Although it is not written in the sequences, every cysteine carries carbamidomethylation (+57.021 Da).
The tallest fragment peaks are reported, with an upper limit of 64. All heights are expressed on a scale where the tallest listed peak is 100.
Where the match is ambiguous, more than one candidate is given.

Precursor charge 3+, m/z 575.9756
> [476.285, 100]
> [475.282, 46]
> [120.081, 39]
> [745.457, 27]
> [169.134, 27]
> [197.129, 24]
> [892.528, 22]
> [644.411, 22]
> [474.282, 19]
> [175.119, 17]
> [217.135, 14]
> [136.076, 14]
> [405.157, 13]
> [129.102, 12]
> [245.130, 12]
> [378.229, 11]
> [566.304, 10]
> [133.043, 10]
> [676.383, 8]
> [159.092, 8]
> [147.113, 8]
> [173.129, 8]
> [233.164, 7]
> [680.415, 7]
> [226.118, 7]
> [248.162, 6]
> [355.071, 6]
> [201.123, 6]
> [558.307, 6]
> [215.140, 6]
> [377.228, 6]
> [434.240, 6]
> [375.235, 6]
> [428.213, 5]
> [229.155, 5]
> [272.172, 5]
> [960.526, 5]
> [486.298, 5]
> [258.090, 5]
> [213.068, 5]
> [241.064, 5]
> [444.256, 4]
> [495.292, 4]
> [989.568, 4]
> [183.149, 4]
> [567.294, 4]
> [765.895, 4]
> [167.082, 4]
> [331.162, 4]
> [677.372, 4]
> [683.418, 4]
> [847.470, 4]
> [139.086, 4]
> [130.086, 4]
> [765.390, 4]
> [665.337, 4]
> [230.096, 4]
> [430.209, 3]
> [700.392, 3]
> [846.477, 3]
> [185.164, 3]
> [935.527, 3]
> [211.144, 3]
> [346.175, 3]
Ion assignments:
175.119 y1 +R
272.172 y2 +P
683.418 y6
846.477 y7 +Y
960.526 y8 +N
665.337 y11 2+ +MTH
765.390 y13 2+ +SI
197.129 b2 +VP
169.134 a2
136.076 immonium Y
765.895 y13 2+ M+1
Proposed sequence: VPSIMTHNYGLQIPR (prob. 99%)
Molecular formula: C77H124N22O21S
Matched intensity: 17%

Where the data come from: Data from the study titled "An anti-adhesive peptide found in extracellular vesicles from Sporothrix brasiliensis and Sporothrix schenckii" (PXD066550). The specimen is from Sporothrix sp. Extracellular vesicles were isolated from two sporotrichosis agents, Sporothrix brasiliensis and Sporothrix schenckii, grown on solid medium, and their protein cargo was characterised by label-free proteomics to find shared and species-specific components. Three biological replicates per species were run, mostly in technical duplicate. Proteolytic enzyme: trypsin. Instrument used: Orbitrap Exploris 480. Fragmentation used: HCD.